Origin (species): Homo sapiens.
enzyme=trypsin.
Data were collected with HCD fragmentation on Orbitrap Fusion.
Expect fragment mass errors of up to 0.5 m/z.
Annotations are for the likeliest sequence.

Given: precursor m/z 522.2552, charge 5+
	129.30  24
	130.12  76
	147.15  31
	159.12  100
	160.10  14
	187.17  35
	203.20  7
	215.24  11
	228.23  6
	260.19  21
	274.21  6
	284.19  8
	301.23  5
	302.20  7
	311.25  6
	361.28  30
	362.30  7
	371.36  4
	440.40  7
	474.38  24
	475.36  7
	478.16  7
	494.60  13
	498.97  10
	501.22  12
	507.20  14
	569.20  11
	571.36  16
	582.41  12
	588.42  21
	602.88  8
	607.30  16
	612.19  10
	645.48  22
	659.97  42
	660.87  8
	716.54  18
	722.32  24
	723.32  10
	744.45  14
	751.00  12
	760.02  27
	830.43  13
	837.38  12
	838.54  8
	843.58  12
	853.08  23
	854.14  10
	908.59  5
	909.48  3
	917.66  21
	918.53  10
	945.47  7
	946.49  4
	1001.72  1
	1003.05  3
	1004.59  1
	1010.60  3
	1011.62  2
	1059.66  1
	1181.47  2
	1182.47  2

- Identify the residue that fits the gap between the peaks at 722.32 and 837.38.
  The two peaks differ by 115.06; this matches aspartate (D), residue mass 115.03.

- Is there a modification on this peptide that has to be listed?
  The answer is no.

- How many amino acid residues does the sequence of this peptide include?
  Peptide length = 21 residues.

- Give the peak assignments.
  147.15 (y1 +K), 260.19 (y2 +I), 361.28 (y3 +T), 474.38 (y4 +L), 588.42 (y5 +N), 645.48 (y10^2+), 607.30 (b5), 722.32 (b6 +D), 837.38 (b7 +D), 1181.47 (b10 +KTD), 659.97 (b11^2+ +H), 716.54 (b12^2+ +L), 760.02 (b13^2+ +S), 507.20 (b13^3+), 853.08 (b14^2+ +W), 569.20 (b14^3+), 917.66 (b15^2+ +E), 612.19 (b15^3+), 1010.60 (b16^2+ +W), 130.12 (y1-17), 571.36 (y5-17), 187.17 (b3-18^2+), 582.41 (b10-18^2+), 751.00 (b13-18^2+), 908.59 (b15-18^2+), 159.12 (immonium W), 362.30 (y3 isotope), 475.36 (y4 isotope), 723.32 (b6 isotope), 1182.47 (b10 isotope)

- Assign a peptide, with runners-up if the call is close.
  SRFTDDDKTDHLSWEWNLTIK
Match confidence: 99%

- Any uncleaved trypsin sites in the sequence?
  The number of missed sites is 2: after R2 and K8.